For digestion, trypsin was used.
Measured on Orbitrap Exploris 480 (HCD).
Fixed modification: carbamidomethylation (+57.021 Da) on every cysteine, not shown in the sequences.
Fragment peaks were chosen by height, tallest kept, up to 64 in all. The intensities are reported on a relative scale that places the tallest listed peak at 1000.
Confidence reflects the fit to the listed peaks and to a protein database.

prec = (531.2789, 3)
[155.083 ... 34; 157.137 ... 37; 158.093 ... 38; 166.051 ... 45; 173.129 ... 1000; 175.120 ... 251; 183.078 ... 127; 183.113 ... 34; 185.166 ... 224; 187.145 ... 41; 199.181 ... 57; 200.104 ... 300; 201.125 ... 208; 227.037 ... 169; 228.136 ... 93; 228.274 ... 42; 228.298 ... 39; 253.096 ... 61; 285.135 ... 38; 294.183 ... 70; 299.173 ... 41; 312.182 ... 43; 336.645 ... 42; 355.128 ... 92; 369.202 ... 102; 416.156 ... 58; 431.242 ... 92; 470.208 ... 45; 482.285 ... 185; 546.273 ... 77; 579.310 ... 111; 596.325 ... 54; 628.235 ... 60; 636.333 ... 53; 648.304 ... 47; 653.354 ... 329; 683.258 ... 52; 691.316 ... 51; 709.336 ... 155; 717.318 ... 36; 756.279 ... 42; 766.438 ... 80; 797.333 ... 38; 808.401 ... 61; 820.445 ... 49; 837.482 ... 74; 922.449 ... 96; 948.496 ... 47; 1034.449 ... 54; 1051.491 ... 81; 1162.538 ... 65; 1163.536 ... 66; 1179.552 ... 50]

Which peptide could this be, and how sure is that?
SILVQENVYDHFK
Confidence: 99%

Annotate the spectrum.
  173.129 a2+
  653.354 b6-NH3+
  201.125 b2+
  709.336 y5+
  922.449 y7+
  228.136 VQ internal
  431.242 y3+
  1051.491 y8+
  546.273 y4+
  294.183 y2+
  253.096 DH internal
  808.401 y6+
  1179.552 y9+
  285.135 HF internal
  183.113 b2-H2O+

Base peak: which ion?
m/z: 173.129 | Ion: a2+ | Description: the first 2 residues (SI), charge 1+, minus CO

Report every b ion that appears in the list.
b2.

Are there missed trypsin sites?
None were missed.